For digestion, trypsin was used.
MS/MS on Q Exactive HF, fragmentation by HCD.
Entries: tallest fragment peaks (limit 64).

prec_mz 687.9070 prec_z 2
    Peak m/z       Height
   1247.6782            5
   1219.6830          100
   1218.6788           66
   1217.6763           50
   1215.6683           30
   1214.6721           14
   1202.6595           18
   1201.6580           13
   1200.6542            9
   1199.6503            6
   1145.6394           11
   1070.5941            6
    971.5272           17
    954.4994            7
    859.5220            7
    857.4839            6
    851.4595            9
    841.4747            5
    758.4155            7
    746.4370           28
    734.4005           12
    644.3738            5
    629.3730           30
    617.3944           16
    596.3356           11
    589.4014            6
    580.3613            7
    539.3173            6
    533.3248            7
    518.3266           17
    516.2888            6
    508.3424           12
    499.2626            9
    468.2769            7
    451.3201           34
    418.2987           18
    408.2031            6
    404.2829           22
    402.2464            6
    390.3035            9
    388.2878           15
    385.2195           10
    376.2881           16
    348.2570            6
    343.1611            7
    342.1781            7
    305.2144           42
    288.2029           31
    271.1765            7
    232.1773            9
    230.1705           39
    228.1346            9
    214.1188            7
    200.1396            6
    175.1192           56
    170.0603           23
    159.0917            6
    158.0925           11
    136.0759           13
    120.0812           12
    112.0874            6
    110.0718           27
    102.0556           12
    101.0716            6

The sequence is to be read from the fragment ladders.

Given a precursor m/z of 687.9070 and a charge of 2+, the neutral mass equals 1373.799 Da.

y-ion ladder, read starting at the C-terminus, from H2O plus a proton (19.018):
y1 175.1192: +156.1014 = R
y2 288.2029: +113.0837 = L/I
y3 402.2464: +114.0435 = N
y4 516.2888: +114.0424 = N
y5 629.3730: +113.0842 = L/I
y6 758.4155: +129.0425 = E
y7 857.4839: +99.0684 = V
y8 971.5272: +114.0433 = N
Gap between the last y ion and the whole peptide (MH+): 403.28 = V with the terminal +304.21

Take a proton (1.007) as the start and read the b series from the N-terminus:
b1 404.2829: +403.2756 = V with the terminal +304.21
b2 518.3266: +114.0437 = N
b3 617.3944: +99.0678 = V
b4 746.4370: +129.0426 = E
b5 859.5220: +113.0850 = L/I

(tmtpro)-VNVELNNIR matches; calculated mass 1373.795 Da. The mass differences alone cannot distinguish L from I.

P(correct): 99%
Interpreted peaks: 175.12 [y1], 305.21 [cleaved tag], 288.20 [y2], 629.37 [y5], 746.44 [b4], 404.28 [b1], 518.33 [b2], 971.53 [y8], 376.29 [a1], 617.39 [b3], 102.06 [Imm-E], 158.09 [y1-NH3], 385.22 [y3-NH3], 499.26 [y4-NH3], 271.18 [y2-NH3], 343.16 [internal-NVE], 954.50 [y8-NH3], 758.42 [y6], 859.52 [b5], 342.18 [internal-LNN], 112.09 [Imm-R-NH3], 516.29 [y4], 402.25 [y3], 589.40 [a3], 857.48 [y7]